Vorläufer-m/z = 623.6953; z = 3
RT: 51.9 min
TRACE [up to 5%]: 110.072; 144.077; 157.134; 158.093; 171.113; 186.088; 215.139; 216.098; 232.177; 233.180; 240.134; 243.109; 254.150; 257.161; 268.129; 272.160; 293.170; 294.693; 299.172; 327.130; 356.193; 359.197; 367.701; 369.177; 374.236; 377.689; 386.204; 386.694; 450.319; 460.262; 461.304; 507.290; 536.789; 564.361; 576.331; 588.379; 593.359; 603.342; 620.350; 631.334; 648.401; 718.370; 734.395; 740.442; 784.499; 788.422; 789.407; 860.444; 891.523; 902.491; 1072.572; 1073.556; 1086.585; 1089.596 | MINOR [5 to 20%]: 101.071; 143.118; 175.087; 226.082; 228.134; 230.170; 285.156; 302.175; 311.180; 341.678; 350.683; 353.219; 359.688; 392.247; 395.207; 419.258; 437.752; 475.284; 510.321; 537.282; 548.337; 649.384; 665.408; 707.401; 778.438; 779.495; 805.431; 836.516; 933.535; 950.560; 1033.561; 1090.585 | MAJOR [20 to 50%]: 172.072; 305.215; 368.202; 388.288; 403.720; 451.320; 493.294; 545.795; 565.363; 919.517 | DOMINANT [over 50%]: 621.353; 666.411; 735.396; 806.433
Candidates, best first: {"[TMTpro]-STQNAINGITNK[TMTpro]": "75%", "[TMTpro]-STQNAINGLTNK[TMTpro]": "25%"}
I/L variants: identical fragment masses.
Peak assignments, taking the likeliest candidate: 101.071 is imm(Q) | 143.118 is GI-CO internal | 144.077 is NG-CO internal | 158.093 is NA-CO internal | 171.113 is GI internal | 172.072 is NG internal | 186.088 is NA internal | 215.139 is IT internal | 216.098 is TN internal | 228.134 is IN internal | 243.109 is QN internal | 254.150 is GIT-H2O internal | 272.160 is GIT internal | 285.156 is ING internal | 299.172 is NAI internal | 305.215 is whole tag | 356.193 is AING internal | 386.204 is NGIT internal | 392.247 is b1 | 451.320 is y1 | 475.284 is b2-H2O | 493.294 is b2 | 548.337 is y2-NH3 | 565.363 is y2 | 593.359 is a3 | 603.342 is b3-H2O | 621.353 is b3 | 648.401 is y3-H2O | 649.384 is y3-NH3 | 666.411 is y3 | 707.401 is a4 | 718.370 is b4-NH3 | 735.396 is b4 | 778.438 is a5 | 779.495 is y4 | 788.422 is b5-H2O | 789.407 is b5-NH3 | 806.433 is b5 | 836.516 is y5 | 891.523 is a6 | 902.491 is b6-NH3 | 919.517 is b6 | 933.535 is y6-NH3 | 950.560 is y6 | 1033.561 is b7 | 1072.572 is b8-H2O | 1073.556 is b8-NH3 | 1090.585 is b8

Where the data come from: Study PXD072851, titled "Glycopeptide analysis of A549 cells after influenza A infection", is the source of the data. The sample: organism: Homo sapiens; influenza A virus; strain: A549; material: cells; fraction: F13. Proteolysis: trypsin. Tandem mass spectra were obtained by HCD.